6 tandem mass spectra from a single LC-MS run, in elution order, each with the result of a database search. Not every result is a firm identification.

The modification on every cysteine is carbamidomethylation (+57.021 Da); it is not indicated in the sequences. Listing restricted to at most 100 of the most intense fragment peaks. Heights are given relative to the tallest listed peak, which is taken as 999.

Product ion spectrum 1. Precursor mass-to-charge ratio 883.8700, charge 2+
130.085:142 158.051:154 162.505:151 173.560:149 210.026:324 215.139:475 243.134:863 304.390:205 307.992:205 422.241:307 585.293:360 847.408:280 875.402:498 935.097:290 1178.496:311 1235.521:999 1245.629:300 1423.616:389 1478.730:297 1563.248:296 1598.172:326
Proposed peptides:
1) IEECGGMEEFTSSYK, good
Fragment matches: y1-NH3 at 130.085, a2 at 215.139, b2 at 243.134, y5 at 585.293, y10 at 1178.496, y11 at 1235.521

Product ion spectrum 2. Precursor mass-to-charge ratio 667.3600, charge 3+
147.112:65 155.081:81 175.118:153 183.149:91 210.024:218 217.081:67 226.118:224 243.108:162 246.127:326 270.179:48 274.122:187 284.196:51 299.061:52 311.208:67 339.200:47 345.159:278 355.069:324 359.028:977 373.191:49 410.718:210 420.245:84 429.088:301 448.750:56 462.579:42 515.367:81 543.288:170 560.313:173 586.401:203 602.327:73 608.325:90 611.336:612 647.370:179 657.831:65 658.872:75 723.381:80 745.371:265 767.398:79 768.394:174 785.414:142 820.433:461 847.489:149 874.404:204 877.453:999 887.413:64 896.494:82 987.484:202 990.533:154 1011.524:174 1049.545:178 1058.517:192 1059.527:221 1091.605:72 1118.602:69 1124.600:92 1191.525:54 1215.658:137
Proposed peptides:
1) QIISSANAPGAIGPYSQAVR, good
Fragment matches: y1 at 175.118, internal-APG at 226.118, internal-PGAI at 339.200, y7 2+ at 410.718, y5-NH3 at 543.288, y5 at 560.313, y12 2+ at 608.325, y6 at 723.381, b8-H2O at 767.398, b8-NH3 at 768.394, b8 at 785.414, y7 at 820.433, y8 at 877.453, y9 at 990.533, y11 at 1118.602, y12 at 1215.658
Probably co-isolated: TCKDLSTFSDSLNITATK (3+), giving y1 at 147.112, y4 at 420.245, y6 at 647.370, y8 at 847.489, y10 at 1049.545

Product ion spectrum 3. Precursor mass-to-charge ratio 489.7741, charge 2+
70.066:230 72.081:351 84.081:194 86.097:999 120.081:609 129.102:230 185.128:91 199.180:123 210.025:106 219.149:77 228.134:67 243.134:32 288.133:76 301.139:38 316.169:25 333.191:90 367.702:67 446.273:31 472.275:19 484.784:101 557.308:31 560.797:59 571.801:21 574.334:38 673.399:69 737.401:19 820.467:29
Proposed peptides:
1) GTFVQIWK, firm
Fragment matches: Imm-V at 72.081, Imm-K-NH3 at 84.081, Imm-L/I at 86.097, Imm-F at 120.081, y1-H2O at 129.102, internal-VQ at 228.134, b3-H2O at 288.133, y2 at 333.191, y3 at 446.273, y4-NH3 at 557.308, y4 at 574.334, y5 at 673.399, y6 at 820.467

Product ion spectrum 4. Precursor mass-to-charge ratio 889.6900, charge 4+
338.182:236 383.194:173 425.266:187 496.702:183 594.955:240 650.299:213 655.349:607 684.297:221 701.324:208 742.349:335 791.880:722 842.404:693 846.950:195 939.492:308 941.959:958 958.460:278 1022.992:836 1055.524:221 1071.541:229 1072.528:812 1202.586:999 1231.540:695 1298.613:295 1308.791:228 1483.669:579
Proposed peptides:
1) VLCDNVKELMPIVYTPTVGQACQHFGFIYR, good
Fragment matches: y2 at 338.182, y5 at 655.349, b6-NH3 at 684.297, b6 at 701.324, y12 2+ at 742.349, y13 2+ at 791.880, y14 2+ at 842.404, y7 at 939.492, b8 at 958.460, y17 2+ at 1022.992, b9 at 1071.541, y18 2+ at 1072.528, b10 at 1202.586, y10 at 1298.613, y12 at 1483.669

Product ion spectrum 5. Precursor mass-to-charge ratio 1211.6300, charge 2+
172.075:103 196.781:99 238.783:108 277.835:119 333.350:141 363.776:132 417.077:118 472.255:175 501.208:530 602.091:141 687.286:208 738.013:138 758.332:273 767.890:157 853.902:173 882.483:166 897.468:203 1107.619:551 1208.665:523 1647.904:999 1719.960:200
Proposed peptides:
1) QFGNAWAPQTITPLPTNIPMPK, tentative
Fragment matches: y4 at 472.255, b5-NH3 at 501.208, b6-NH3 at 687.286, y10 at 1107.619, y11 at 1208.665, y15 at 1647.904

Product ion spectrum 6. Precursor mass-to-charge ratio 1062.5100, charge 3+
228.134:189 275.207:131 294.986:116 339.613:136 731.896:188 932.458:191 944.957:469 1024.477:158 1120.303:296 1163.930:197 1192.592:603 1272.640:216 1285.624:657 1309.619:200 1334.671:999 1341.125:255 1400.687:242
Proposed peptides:
1) AEWTQWDQESWYLKPYLDEIEAEKK, tentative
Fragment matches: y2 at 275.207, y12 2+ at 731.896, y19 2+ at 1192.592, y20 2+ at 1285.624, y11 at 1334.671, y21-NH3 2+ at 1341.125

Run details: Derived from Caenorhabditis elegans. Sample conditions: material: whole worms; extract: tryptic digest of worm lysate. Digestion protease: trypsin. The instrument in this experiment was Q Exactive.